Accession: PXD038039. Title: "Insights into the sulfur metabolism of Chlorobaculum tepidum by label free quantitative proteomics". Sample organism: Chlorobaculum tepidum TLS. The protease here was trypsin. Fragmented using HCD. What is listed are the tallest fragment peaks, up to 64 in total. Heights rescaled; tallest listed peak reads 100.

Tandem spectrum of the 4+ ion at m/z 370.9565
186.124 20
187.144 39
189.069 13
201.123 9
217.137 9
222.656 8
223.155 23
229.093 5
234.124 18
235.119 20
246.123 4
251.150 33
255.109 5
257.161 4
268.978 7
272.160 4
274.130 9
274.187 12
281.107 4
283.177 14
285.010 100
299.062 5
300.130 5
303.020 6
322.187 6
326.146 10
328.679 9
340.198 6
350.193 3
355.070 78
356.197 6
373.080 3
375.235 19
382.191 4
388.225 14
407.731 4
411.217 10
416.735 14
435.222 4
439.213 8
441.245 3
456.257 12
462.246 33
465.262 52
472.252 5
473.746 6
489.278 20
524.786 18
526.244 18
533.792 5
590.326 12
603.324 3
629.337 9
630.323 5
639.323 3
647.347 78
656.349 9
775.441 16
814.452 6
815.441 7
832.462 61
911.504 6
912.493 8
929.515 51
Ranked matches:
1. LGMLHPGKGTNTVR | confident, 99%
Formula: C63H109N21O18S
Protein match: Peroxiredoxin (CT1747, Q8KBN8)
Protein's organism: Chlorobaculum tepidum
Neutral mass: 1479.797 Da
Fragment assignments: y6 647.347 | y8 832.462 | y9++ 465.262 | y9 929.515 | internal LH 251.150 | internal LH-CO 223.155 | y4 489.278 | internal HP 235.119 | internal GK 186.124 | y3 375.235 | y10-H2O++ 524.786 | y7 775.441 | internal PGK 283.177 | y8++ 416.735 | y7++ 388.225 | internal GM 189.069 | y2 274.187 | y5 590.326 | y9-H2O++ 456.257 | internal TV 201.123 | y6-H2O 629.337 | y9-NH3 912.493 | internal GMLH 439.213 | y8-NH3 815.441 | y8-H2O 814.452 | y9-H2O 911.504 | internal PGKG 340.198 | y10+++ 356.197 | y10++ 533.792 | y6-NH3 630.323 | y4-NH3 472.252 | internal MLH 382.191 | y2-NH3 257.161 | y8-H2O++ 407.731 | internal PGKGT 441.245